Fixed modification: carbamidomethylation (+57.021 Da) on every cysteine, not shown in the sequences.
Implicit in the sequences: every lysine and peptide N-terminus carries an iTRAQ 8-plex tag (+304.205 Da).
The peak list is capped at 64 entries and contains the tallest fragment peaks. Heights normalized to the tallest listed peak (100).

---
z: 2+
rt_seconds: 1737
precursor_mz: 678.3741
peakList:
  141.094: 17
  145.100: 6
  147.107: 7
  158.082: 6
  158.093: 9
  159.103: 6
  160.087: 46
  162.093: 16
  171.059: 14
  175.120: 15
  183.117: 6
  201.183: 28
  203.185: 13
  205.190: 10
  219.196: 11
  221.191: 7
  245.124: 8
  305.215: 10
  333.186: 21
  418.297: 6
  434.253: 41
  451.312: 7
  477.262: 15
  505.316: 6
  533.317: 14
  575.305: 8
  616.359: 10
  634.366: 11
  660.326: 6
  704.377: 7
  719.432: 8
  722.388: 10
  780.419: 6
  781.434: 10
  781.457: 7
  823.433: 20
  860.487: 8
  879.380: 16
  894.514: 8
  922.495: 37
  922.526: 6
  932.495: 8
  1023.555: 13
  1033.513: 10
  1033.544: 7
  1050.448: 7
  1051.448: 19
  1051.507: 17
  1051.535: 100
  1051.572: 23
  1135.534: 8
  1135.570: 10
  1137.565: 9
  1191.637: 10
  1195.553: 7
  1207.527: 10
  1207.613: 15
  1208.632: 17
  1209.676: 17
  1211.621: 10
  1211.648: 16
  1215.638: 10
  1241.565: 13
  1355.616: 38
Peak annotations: {"y1 +R": 175.120, "y3 +AS": 333.186, "y5 +LE": 575.305, "y6 +F": 722.388, "y7 +T": 823.433, "y8 +V": 922.495, "b1 +E": 434.253, "b2 +V": 533.317, "b3 +T": 634.366, "b4 +F": 781.434, "b5 +L": 894.514, "b6 +E": 1023.555, "y1-NH3": 158.093, "y2-NH3": 245.124, "y6-H2O": 704.377, "b3-H2O": 616.359, "a2": 505.316}
Possible identities:
  EVTFLEASR - very strong
Molecular formula: C53[13C]7H98N15[15N]O19
Precursor mass error: -4.6 ppm
Intensity explained: 27%
Cleavages seen: 7 of 8
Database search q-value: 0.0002
Order not shown by the fragments: A7-S8

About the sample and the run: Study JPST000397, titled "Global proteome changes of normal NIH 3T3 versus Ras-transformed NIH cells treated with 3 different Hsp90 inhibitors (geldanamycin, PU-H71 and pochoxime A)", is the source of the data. Derived from Mus musculus. Sample details: material: cultured fibroblast cells; time: 24 h treatment; medium: DMEM with 10% fetal bovine serum; mixed in run: normal NIH-3T3 and Ras-transformed NIH-3T3 cells treated with vehicle (DMSO), geldanamycin, PU-H71 or pochoxime A. Proteolysis was carried out with trypsin. Data acquired on TripleTOF 5600.